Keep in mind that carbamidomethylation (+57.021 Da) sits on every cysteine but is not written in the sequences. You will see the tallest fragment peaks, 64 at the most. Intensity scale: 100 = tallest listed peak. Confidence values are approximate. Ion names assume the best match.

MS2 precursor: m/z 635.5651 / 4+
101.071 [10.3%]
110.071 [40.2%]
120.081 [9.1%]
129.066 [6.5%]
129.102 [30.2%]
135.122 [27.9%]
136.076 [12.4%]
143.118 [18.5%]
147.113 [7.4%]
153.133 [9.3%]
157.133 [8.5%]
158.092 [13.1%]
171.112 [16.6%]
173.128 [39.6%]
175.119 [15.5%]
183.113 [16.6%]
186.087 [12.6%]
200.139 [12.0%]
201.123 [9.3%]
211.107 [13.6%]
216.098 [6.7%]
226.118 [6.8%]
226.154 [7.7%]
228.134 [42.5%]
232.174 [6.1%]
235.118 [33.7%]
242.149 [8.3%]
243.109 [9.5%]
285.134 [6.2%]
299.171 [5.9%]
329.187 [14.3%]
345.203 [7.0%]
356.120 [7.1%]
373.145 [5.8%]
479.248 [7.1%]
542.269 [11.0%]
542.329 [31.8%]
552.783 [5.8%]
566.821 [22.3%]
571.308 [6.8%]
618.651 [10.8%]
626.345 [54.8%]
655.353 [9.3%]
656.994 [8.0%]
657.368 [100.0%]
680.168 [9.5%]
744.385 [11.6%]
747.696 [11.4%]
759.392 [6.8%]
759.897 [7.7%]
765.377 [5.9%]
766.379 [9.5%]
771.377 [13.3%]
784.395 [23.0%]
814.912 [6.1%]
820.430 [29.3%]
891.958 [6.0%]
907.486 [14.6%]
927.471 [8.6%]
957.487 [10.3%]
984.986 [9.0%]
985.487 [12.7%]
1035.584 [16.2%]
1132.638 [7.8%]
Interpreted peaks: y1 +R at 175.119, y6 at 657.368, y6^2+ at 329.187, y7 +Y at 820.430, y8 +H at 957.487, y8^2+ at 479.248, y9^2+ +F at 552.783, y13^2+ at 759.392, y15^2+ +HQ at 891.958, y16^2+ +A at 927.471, y16^3+ at 618.651, y17^2+ +N[Deamidated] at 984.986, y17^3+ at 656.994, y20^3+ +GSQ at 747.696, y21^3+ +A at 771.377, b2 +IN at 228.134, b3 +A at 299.171, y1-NH3 at 158.092, y14-NH3^2+ at 814.912, b2-NH3 at 211.107, a2 at 200.139, internal-AG at 129.066, internal-VA-CO at 143.118, internal-VA at 171.112, internal-NA at 186.087, internal-SQ at 216.098, internal-PQ at 226.118, internal-NAG at 243.109, internal-FH at 285.134, immonium Q at 101.071, immonium H at 110.071, immonium F at 120.081, immonium Y at 136.076, y13^2+ isotope at 759.897, y17^2+ isotope at 985.487
Leading candidate: INAGSQN[Deamidated]AHQGKVEFHYPQVASR
Conf.: probable, 95%
Chemical formula: C110H167N35O35
Calculated monoisotopic mass: 2538.2364 Da
Mass error: -2.0 ppm
Bonds covered: 11 of 22
Source protein: Matrix extracellular phosphoglycoprotein (Mepe, Q8K4L6)
Observed mass: 2538.231 Da
Order taken from the database: I1-N2, G4-Q6, H9-Q10, G11-E14, P18-S22

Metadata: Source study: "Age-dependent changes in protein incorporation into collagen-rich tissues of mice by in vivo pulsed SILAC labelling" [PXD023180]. This sample is of Mus musculus origin. The sample: treatment: pulsed SILAC heavy lysine diet. Proteolytic enzyme: trypsin. For these spectra the fragmentation method was HCD.